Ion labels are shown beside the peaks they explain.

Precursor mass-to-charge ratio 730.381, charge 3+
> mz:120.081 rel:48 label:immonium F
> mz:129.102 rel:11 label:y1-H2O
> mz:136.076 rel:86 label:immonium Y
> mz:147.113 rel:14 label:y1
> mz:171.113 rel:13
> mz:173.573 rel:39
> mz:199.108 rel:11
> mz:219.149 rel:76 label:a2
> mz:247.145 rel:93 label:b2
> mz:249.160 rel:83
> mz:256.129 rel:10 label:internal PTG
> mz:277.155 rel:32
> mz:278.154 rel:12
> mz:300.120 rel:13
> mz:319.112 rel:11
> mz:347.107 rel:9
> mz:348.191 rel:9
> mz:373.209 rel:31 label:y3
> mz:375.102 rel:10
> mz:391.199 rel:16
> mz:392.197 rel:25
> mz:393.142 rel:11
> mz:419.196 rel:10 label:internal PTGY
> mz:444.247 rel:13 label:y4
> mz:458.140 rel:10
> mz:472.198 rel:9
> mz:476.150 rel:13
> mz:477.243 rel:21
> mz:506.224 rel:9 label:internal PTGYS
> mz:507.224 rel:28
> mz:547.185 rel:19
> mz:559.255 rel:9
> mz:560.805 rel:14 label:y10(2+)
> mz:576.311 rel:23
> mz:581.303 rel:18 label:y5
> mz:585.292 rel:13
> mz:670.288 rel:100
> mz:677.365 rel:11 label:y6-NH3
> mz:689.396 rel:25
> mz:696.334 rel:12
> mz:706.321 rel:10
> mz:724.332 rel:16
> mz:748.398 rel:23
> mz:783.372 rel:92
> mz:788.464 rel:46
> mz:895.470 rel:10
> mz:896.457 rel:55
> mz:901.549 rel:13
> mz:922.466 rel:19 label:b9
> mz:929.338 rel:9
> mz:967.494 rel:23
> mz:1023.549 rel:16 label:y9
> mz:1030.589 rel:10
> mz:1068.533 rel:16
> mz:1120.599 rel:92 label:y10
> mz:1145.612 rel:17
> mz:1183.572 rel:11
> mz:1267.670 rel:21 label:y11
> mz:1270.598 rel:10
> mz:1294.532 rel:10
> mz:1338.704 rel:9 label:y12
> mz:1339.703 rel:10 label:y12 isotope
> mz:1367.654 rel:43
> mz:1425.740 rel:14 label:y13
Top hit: VFVPTGYSAFPSEILHAPEK
Reliability: 99%
Lower-ranked matches: none close
Molecular formula: C104H153N23O29
Bonds covered: 10 of 19
Protein's organism: Mus musculus
Observed mass: 2188.121 Da

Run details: Sample organism: Mus musculus. Sample conditions: material: lacrimal gland; strain: BALB/c; health: healthy control; time: 38 weeks of age; extract: urea lysate, S-Trap tryptic digest. enzyme=trypsin. The measurements used Orbitrap Fusion ETD as the mass spectrometer and HCD for fragmentation.